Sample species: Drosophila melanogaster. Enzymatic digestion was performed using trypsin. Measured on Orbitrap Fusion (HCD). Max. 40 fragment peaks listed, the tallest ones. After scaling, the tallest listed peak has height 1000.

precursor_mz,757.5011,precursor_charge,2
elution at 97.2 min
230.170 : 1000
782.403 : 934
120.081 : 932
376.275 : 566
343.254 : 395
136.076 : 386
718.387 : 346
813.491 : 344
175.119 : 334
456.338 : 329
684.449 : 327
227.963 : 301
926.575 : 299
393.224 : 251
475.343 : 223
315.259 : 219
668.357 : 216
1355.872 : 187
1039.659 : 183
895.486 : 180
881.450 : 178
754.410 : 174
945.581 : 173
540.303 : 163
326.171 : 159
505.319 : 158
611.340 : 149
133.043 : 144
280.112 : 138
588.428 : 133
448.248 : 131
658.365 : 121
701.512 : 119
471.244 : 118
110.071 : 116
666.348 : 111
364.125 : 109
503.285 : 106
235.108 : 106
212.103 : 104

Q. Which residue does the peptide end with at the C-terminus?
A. The residue is lysine (K).

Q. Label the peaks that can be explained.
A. y1 at 376.275, y2 at 475.343, y3 at 588.428, y4 at 701.512, y6 at 945.581, b1 at 343.254, b2 at 456.338, b4 at 684.449, b5 at 813.491, b6 at 926.575, b7 at 1039.659, a1 at 315.259, internal-LLDE at 471.244, tag ion at 230.170

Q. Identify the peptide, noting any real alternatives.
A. (tmt)-LLLDELIVK(tmt)
Probability correct: 99%